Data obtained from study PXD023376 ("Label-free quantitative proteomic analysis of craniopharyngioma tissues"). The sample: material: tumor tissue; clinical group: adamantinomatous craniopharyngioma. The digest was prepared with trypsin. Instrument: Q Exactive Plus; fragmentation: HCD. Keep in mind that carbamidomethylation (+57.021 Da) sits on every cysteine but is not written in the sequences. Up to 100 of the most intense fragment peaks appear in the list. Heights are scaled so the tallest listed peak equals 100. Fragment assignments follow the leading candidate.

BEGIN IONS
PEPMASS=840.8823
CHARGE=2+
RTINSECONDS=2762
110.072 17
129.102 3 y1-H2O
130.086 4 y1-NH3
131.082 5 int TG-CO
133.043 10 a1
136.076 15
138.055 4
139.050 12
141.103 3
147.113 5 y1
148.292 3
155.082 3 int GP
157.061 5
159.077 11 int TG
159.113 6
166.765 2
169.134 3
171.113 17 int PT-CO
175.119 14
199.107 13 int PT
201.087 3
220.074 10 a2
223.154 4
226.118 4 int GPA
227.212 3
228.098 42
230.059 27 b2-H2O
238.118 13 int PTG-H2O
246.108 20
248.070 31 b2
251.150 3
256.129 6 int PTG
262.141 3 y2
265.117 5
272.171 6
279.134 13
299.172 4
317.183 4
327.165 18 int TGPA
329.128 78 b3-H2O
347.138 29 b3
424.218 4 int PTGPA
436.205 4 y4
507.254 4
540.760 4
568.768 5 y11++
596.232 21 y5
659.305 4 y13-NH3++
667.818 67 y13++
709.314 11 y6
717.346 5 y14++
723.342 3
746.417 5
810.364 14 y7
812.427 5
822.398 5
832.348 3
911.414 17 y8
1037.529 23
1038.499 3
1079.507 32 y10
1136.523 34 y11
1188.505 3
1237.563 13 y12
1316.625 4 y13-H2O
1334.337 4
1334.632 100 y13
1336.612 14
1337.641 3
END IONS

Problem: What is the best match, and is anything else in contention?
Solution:
1) CSVPTGPATTICSSDK, 99%

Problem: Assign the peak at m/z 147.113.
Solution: Peak at m/z 147.113, assigned y1: the last residue (K), charge 1+.

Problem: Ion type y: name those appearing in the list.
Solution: y1, y2, y4, y5, y6, y7, y8, y10, y11, y12, y13 and y14.

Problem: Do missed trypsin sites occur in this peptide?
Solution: None were missed.

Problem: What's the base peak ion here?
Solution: m/z: 1334.632 | Ion: y13 | Description: the last 13 residues (PTGPATTICSSDK), charge 1+